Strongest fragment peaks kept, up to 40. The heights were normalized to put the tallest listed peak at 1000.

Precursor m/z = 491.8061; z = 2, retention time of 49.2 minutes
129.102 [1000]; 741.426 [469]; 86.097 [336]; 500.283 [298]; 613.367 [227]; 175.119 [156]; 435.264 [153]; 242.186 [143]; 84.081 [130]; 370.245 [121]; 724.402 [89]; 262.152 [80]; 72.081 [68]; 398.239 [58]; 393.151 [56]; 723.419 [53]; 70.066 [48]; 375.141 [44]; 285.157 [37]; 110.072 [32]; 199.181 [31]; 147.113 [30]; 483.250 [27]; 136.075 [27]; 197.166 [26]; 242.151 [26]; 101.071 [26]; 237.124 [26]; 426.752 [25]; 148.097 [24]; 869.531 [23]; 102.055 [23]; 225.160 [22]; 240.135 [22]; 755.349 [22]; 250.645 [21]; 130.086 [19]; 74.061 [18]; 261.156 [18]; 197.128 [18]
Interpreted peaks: 175.119 (y1 +R), 500.283 (y4 +PLD), 250.645 (y4 2+), 613.367 (y5 +L), 741.426 (y6 +Q), 435.264 (y7 2+ +K), 242.186 (b2 +IK), 370.245 (b3 +Q), 723.419 (y6-H2O), 724.402 (y6-NH3), 426.752 (y7-NH3 2+), 225.160 (b2-NH3), 242.151 (int QL), 70.066 (imm. P), 84.081 (imm. K-NH3), 86.097 (imm. L/I), 101.071 (imm. Q)
ID: IKQLPLDR (confidence 0.99)
Precursor error: +0.5 ppm; Explained intensity: 58%; Cleavages seen: 5 of 7; Measured neutral mass: 981.598 Da; Residues the ladder does not order: P5-D7

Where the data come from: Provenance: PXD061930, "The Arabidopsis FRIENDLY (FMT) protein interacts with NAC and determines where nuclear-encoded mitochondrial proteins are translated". The sample material stems from Arabidopsis thaliana. Conditions of this sample: material: seedlings; time: 8 days growth, 6 h biotin labelling; medium: liquid medium; extract: streptavidin-purified biotinylated proteins, on-bead trypsin digest. The digestion used trypsin. Measurements were performed with Q Exactive Plus as the instrument.